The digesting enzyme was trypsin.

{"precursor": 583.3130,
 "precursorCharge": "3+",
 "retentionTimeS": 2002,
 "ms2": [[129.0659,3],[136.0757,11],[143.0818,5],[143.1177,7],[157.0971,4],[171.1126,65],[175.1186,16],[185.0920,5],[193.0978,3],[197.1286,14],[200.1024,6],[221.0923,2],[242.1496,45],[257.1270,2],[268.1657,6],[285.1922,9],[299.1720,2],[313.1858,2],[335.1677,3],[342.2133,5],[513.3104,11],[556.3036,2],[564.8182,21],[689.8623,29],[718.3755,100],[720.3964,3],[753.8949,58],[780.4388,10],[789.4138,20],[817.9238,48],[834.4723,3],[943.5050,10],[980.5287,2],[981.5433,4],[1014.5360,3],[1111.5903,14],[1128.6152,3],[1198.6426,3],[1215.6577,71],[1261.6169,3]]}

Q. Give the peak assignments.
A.
175.1186,y(1)
513.3104,y(4)
1128.6152,y(10)
564.8182,y(10)++
1215.6577,y(11)
689.8623,y(12)++
718.3755,y(13)++
753.8949,y(14)++
789.4138,y(15)++
817.9238,y(16)++
171.1126,b(2)
242.1496,b(3)
313.1858,b(4)
780.4388,y(7)-NH3
943.5050,y(8)-NH3
1014.5360,y(9)-NH3
1111.5903,y(10)-NH3
556.3036,y(10)-NH3++
1198.6426,y(11)-NH3
143.1177,a(2)
285.1922,a(4)
129.0659,internal GA
143.0818,internal AA
157.0971,internal SP-CO
185.0920,internal SP
193.0978,internal GY-CO
200.1024,internal GAA
221.0923,internal GY
136.0757,Y immonium

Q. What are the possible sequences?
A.
1. LGAAGYSPAYGARPLQR, 0.99

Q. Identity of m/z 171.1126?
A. The peak at m/z 171.1126 is b(2): the first 2 residues (LG), charge 1+.

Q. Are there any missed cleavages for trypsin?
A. Missed cleavages: none.